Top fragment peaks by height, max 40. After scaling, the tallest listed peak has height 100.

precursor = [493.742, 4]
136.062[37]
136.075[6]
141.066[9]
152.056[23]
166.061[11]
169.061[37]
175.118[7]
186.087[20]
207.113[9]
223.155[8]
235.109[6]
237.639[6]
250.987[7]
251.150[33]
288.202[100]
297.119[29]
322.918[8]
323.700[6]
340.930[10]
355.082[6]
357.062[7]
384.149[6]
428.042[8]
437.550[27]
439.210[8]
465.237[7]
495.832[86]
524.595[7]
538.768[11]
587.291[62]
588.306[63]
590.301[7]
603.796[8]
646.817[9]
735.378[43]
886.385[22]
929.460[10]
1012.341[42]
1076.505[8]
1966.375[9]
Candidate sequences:
- EGQSFIHPFGHFGQDLR | 99%
Modified residues: none | Molecular formula: C90H126N26O25 | Monoisotopic mass: 1970.9387 Da | Share of listed intensity explained: 60% | Backbone bonds with an ion: 8 of 16 | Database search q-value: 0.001 | From protein: Tryptophan halogenase superfamily protein (CCNA_01022, A0A0H3C6Y9) | Stretches of unproven order: E1-I6, G10-H11, G13-D15
Marked peaks: {"y1": 175.118, "y2": 288.202, "y5": 588.306, "y6": 735.378, "y8": 929.460, "y8 2+": 465.237, "y9 2+": 538.768, "y10 2+": 587.291, "y11 3+": 437.550, "y11-H2O 2+": 646.817, "b2-H2O": 169.061, "b3-H2O": 297.119, "b4-H2O": 384.149, "int(GQ)": 186.087, "int(SF-CO)": 207.113, "int(IH-CO)": 223.155, "int(SF)": 235.109, "int(IH)": 251.150, "int(HPFG)": 439.210}

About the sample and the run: This one is from Caulobacter vibrioides NA1000. The sample: strain: NA1000; material: cells; genotype: wild type; time: exponential phase; medium: PYE; extract: SCX fraction, IMAC phosphopeptide enrichment. Digestion protease: trypsin. Measured on Q Exactive (HCD).